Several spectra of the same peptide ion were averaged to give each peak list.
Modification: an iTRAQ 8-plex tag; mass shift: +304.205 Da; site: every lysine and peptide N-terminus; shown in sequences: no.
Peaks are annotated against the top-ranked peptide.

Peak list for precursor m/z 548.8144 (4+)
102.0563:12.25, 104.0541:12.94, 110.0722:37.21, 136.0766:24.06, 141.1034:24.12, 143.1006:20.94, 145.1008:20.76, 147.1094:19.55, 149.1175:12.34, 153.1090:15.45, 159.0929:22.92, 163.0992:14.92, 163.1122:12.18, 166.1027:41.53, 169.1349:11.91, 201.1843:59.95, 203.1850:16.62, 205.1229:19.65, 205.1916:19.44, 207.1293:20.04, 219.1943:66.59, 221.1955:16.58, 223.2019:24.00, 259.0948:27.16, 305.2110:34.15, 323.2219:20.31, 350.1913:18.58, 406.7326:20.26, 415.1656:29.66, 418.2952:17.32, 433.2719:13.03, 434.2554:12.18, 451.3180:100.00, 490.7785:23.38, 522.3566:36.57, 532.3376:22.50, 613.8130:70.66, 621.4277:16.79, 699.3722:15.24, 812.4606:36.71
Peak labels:
ion	m/z
y1 +K	451.3180
y2 +A	522.3566
y3 +V	621.4277
b1 +Q	433.2719
b3 +HE	699.3722
b3²⁺	350.1913
b4 +L	812.4606
b4²⁺	406.7326
b6²⁺ +PA	490.7785
b8²⁺ +MD	613.8130
internal PAMD	415.1656
immonium E	102.0563
immonium M	104.0541
immonium H	110.0722
tag ion	305.2110
Candidate: QHELPAMDFVVVAK
Chance of being right: 99%
Lower-ranked matches: none
Mods: only the fixed ones
Theoretical neutral mass: 2191.2285 Da
Backbone bonds with an ion: 8 of 13
Protein match: Ribonuclease P protein component (rnpA, P0A7Y8)
Protein positions: 77-90
Organism: Escherichia coli
Order not fixed by the main ion series: H2-E3, P5-A6, M7-D8, F9-V11

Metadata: Origin (species): Escherichia coli. How were the ions fragmented? By HCD.